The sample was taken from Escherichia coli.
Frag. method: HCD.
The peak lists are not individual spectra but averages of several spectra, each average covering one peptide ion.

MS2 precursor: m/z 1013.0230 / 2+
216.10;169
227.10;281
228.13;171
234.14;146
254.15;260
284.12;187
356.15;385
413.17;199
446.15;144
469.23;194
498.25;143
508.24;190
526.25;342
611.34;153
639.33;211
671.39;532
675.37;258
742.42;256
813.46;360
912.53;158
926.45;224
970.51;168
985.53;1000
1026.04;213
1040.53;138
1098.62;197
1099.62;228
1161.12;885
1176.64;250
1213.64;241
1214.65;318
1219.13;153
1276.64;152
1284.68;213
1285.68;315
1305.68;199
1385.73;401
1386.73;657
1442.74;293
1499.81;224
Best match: LGPEEITADIPN(+0.98)VGEAALSK (strong)
Order taken from the database: L1-E5, I10-V13, G14-L18, S19-K20
Identified fragments:
216.10;169 <unknown>
227.10;281 <unknown>
228.13;171 <unknown>
234.14;146 <y2>
254.15;260 <unknown>
284.12;187 <int GPE>
356.15;385 <int PEE>
413.17;199 <int GPEE>
446.15;144 <unknown>
469.23;194 <int PEEI>
498.25;143 <a5>
508.24;190 <b5-H2O>
526.25;342 <b5>
611.34;153 <a6>
639.33;211 <b6>
671.39;532 <unknown>
675.37;258 <y7>
742.42;256 <unknown>
813.46;360 <unknown>
912.53;158 <unknown>
926.45;224 <b9>
970.51;168 <unknown>
985.53;1000 <unknown>
1026.04;213 <unknown>
1040.53;138 <unknown>
1098.62;197 <unknown>
1099.62;228 <y11>
1161.12;885 <unknown>
1176.64;250 <unknown>
1213.64;241 <unknown>
1214.65;318 <y12>
1219.13;153 <unknown>
1276.64;152 <unknown>
1284.68;213 <unknown>
1285.68;315 <y13>
1305.68;199 <unknown>
1385.73;401 <unknown>
1386.73;657 <y14>
1442.74;293 <unknown>
1499.81;224 <y15>